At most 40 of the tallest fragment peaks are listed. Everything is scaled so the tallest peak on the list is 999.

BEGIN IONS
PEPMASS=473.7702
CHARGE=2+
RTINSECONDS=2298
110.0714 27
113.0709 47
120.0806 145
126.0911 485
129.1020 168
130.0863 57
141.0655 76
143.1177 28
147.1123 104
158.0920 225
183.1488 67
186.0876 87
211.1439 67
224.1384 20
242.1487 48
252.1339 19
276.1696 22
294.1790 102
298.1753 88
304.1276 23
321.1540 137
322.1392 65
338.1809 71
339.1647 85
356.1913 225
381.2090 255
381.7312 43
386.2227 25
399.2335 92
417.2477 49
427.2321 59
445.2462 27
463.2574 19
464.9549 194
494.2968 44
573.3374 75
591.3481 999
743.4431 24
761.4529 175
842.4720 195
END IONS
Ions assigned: {"147.11": "y1 +K", "294.18": "y2 +F", "381.21": "y3 +S", "494.30": "y4 +L", "591.35": "y5 +P", "761.45": "y6 +K(+42.01)", "186.09": "b2 +NA", "356.19": "b3 +K(+42.01)", "129.10": "y1-H2O", "130.09": "y1-NH3", "276.17": "y2-H2O", "573.34": "y5-H2O", "743.44": "y6-H2O", "338.18": "b3-H2O", "339.16": "b3-NH3", "158.09": "a2", "183.15": "PL-CO internal", "211.14": "PL internal", "242.15": "AK(+42.01) internal", "298.18": "PLS internal", "445.25": "PLSF internal", "120.08": "imm. F", "126.09": "imm. K(ac)-NH3", "143.12": "imm. K(ac)"}
Top candidate: NAK(+42.01)PLSFK (very likely); alternatively (+42.01)-NAKPLSFK (long shot)
Modified residues: acetylation on K3
Bond coverage: 6 of 7
From protein: Peptidyl-prolyl cis-trans isomerase FKBP3 (FKBP3, Q00688)
Order not fixed by the main ion series: N1-A2

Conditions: The origin of the sample is Homo sapiens. Protein cleavage by trypsin. The fragments were produced by HCD.